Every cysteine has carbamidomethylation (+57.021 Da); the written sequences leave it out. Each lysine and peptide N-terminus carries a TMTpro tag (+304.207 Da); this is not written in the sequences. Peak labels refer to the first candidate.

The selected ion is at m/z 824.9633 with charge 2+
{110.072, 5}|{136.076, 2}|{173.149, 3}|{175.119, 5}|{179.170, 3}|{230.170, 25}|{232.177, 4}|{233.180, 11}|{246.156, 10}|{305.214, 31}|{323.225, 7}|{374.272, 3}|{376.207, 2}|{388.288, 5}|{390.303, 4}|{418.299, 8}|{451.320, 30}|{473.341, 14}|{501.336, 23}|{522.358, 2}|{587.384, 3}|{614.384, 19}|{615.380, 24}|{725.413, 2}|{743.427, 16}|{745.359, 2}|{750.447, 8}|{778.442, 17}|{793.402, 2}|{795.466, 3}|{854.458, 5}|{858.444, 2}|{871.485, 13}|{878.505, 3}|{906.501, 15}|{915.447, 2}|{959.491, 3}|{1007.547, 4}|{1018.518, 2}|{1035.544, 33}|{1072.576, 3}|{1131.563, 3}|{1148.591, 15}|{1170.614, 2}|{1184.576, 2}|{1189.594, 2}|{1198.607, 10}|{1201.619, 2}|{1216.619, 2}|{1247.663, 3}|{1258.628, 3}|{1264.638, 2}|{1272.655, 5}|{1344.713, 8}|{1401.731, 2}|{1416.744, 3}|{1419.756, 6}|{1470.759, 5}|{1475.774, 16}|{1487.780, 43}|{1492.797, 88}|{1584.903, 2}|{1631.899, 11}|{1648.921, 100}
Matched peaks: 136.076: Imm-Y; 305.214: cleaved tag; 374.272: a1; 451.320: y1; 473.341: a2; 501.336: b2; 587.384: a3; 614.384: y2; 615.380: b3; 725.413: y3-H2O; 743.427: y3; 750.447: a4; 778.442: b4; 854.458: y4-NH3; 871.485: y4; 878.505: a5; 906.501: b5; 1007.547: a6; 1018.518: b6-NH3; 1035.544: b6; 1131.563: y6-NH3; 1148.591: y6; 1170.614: a7; 1198.607: b7; 1247.663: y7; 1648.921: p
Potential peptides:
* PVNYQEYK: 0.99
Mods: only the fixed ones
Theoretical neutral mass: 1647.9118 Da
Mass error: +0.2 ppm
Organism: Python bivittatus
Neutral mass: 1647.912 Da
Residues the ladder does not order: none

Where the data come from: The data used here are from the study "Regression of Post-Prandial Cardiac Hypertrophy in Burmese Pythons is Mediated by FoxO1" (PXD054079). In terms of species, the sample is from Python bivittatus. Experimental condition: material: heart ventricle tissue; mixed: pooled feeding timepoints (TMT multiplex). Enzymatic digestion was performed using trypsin. Data acquired on Q Exactive HF-X. Peaks come from MaxQuant's processed lists, in which most multiply charged fragments are given as 1+.